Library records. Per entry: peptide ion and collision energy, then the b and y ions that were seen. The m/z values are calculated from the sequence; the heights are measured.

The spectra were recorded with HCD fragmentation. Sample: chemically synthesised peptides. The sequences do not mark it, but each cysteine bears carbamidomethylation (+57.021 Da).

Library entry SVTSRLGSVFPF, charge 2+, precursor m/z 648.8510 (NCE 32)
(166.086, 19) y1
(187.108, 28) b2
(263.139, 999) y2
(288.155, 5) b3
(351.201, 2) b7^2
(394.717, 4) b8^2
(410.207, 92) y3
(444.251, 6) b9^2
(517.785, 2) b10^2
(531.289, 25) b5
(566.311, 3) b11^2
(644.373, 9) b6
(701.394, 26) b7
(788.426, 45) b8
(887.495, 234) b9
(922.515, 4) y8
(1009.547, 16) y9
(1034.563, 538) b10
(1110.594, 62) y10

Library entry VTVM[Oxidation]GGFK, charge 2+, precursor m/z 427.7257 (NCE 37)
(147.113, 394) y1
(201.123, 472) b2
(278.133, 6) y5^2
(294.181, 370) y2
(300.192, 6) b3
(327.668, 34) y6^2
(351.203, 290) y3
(378.191, 6) y7^2
(408.224, 999) y4
(555.260, 630) y5
(654.328, 308) y6
(755.376, 260) y7

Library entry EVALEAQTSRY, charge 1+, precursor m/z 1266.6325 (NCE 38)
(229.118, 436) b2
(300.155, 999) b3
(338.182, 106) y2
(413.239, 308) b4
(425.214, 247) y3
(526.262, 155) y4
(542.282, 234) b5
(613.319, 125) b6
(654.321, 109) y5
(725.358, 653) y6
(842.425, 47) b8
(854.400, 101) y7
(1038.521, 49) y9
(1085.559, 344) b10
(1137.590, 180) y10